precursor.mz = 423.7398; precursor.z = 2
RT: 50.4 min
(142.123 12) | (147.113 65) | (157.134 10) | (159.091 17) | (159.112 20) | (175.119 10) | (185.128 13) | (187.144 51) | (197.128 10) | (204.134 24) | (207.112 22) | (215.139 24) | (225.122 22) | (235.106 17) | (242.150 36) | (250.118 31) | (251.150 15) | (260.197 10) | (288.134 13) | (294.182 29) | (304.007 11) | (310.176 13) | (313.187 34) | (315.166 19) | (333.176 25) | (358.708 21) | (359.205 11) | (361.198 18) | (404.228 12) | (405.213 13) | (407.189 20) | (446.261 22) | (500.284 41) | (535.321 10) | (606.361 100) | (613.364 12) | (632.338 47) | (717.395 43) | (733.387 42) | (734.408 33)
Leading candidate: ITWIEGK - 99%
Mods: none
Molecular formula: C40H63N9O11
Monoisotopic mass: 845.4647 Da
Bonds covered: 6 of 6
Source protein: hypoxia-inducible factor-proline dioxygenase (EGLN1, A0A3Q1M2B6)
Protein positions: 250-256
Organism: Bos taurus
Residues whose order the peaks leave open: none
Assigned peaks: y1 = 147.113 | imm. W = 159.091 | a2 = 187.144 | b2-H2O = 197.128 | y2 = 204.134 | b2 = 215.139 | y3-H2O = 315.166 | y3 = 333.176 | y4 = 446.261 | y5 = 632.338 | y6 = 733.387

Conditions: Species sampled: Bos taurus. Holstein bull calves were fed a high or moderate plane of nutrition for the first 12 weeks of life. Testes parenchyma proteomes were compared to see how early life nutrition affects testicular development. Peptides were generated by digestion with trypsin. Which instrument and fragmentation? Q Exactive and HCD.